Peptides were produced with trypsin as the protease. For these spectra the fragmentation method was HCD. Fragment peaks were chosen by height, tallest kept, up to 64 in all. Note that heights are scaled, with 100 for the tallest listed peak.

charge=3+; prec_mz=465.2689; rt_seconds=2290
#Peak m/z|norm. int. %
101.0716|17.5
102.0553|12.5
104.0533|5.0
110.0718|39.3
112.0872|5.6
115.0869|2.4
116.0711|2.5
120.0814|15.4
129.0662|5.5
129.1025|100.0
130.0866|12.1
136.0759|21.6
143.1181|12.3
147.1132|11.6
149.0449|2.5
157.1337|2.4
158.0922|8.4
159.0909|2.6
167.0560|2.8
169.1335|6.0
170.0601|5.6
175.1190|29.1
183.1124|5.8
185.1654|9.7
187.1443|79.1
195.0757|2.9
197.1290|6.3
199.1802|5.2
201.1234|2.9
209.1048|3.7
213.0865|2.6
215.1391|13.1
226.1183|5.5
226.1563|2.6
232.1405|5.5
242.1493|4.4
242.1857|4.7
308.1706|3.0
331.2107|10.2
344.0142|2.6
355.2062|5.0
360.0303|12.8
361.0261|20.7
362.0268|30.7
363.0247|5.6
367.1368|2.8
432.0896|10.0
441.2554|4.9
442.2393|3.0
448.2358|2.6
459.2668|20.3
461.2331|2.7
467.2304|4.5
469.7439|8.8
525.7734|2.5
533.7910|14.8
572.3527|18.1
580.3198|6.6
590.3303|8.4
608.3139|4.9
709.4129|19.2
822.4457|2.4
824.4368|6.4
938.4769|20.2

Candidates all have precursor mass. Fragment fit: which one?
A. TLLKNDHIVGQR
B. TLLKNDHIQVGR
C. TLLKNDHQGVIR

Choose B, TLLKNDHIQVGR. In terms of matched b and y ions, the counts are 12 for A, 14 for B and 11 for C.

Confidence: 99%
Matched peaks:
m/z 175.1190: y1
m/z 232.1405: y2
m/z 331.2107: y3
m/z 459.2668: y4
m/z 572.3527: y5
m/z 709.4129: y6
m/z 355.2062: y6 2+
m/z 824.4368: y7
m/z 938.4769: y8
m/z 469.7439: y8 2+
m/z 533.7910: y9 2+
m/z 590.3303: y10 2+
m/z 215.1391: b2
m/z 822.4457: b7
m/z 158.0922: y1-NH3
m/z 441.2554: y4-H2O
m/z 442.2393: y4-NH3
m/z 461.2331: y8-NH3 2+
m/z 197.1290: b2-H2O
m/z 187.1443: a2
m/z 242.1493: int IQ
m/z 242.1857: int LK
m/z 367.1368: int NDH
m/z 101.0716: Q immonium
m/z 110.0718: H immonium
m/z 112.0872: R-NH3 immonium